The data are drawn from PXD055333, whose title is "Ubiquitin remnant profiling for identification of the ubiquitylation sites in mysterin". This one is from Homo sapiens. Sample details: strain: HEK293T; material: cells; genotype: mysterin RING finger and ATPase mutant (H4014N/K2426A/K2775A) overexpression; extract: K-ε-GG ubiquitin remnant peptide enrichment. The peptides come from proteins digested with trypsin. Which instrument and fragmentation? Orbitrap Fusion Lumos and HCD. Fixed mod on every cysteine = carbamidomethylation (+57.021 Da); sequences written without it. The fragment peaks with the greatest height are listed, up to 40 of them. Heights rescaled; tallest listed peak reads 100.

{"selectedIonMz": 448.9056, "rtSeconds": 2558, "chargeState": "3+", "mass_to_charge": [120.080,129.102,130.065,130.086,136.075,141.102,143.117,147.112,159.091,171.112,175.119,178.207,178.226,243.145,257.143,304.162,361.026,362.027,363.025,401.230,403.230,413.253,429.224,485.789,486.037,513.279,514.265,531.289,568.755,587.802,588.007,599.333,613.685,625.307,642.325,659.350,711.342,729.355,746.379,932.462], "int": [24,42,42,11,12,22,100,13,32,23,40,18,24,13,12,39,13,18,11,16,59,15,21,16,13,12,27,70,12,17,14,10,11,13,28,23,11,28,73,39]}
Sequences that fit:
1. AVK[+114.0429]WSQQVER [99%]
Elemental formula: C58H93N19O18
Theoretical neutral mass: 1343.6946 Da
Precursor mass error: +0.3 ppm
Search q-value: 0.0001
Order not fixed by the main ion series: A1-V2
What each peak is: 143.117 (a2), 159.091 (immonium W), 171.112 (b2), 175.119 (y1), 257.143 (y4-18(2+)), 304.162 (y2), 401.230 (K[+114.0429]W-28 internal), 403.230 (y3), 413.253 (b3), 429.224 (K[+114.0429]W internal), 513.279 (y4-18), 514.265 (y4-17), 531.289 (y4), 587.802 (y8(2+)), 599.333 (b4), 642.325 (y5-17), 659.350 (y5), 729.355 (y6-17), 746.379 (y6), 932.462 (y7)